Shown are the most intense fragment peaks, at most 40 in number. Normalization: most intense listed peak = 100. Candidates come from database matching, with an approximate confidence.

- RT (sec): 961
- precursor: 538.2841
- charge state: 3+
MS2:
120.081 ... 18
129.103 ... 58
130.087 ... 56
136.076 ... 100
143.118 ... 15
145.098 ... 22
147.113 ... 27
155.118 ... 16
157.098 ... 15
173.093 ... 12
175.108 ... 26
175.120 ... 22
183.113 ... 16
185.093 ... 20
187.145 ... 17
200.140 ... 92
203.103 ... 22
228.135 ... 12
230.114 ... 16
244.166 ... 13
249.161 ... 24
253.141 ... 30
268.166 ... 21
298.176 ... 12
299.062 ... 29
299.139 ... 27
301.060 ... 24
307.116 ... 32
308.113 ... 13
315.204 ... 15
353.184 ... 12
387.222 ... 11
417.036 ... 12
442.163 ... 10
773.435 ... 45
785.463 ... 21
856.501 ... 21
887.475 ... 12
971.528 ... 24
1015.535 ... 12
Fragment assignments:
147.11: y1 +K
315.20: y3 +PA
785.46: y8
856.50: y9 +A
971.53: y10 +D
203.10: b2 +TT
129.10: y1-H2O
130.09: y1-NH3
200.14: y2-H2O
185.09: b2-H2O
298.18: b3-H2O
175.11: a2
230.11: AGT internal
268.17: VPA internal
442.16: YYD internal
136.08: imm. Y
Assignment: TTIYYDAGTGRVPAK (strong, 90%)
Modified residues: none | Elemental formula: C72H113N19O23 | Monoisotopic mass: 1611.8257 Da | Bonds covered: 6 of 14 | Protein: Uncharacterized protein (NITMOv2_4307, A0A0K2GI88) | Protein positions: 106-120

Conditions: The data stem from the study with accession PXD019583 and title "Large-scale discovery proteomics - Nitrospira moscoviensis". The origin of the sample is Nitrospira moscoviensis. Digestion enzyme: trypsin. The experiment used Q Exactive as its mass spectrometer.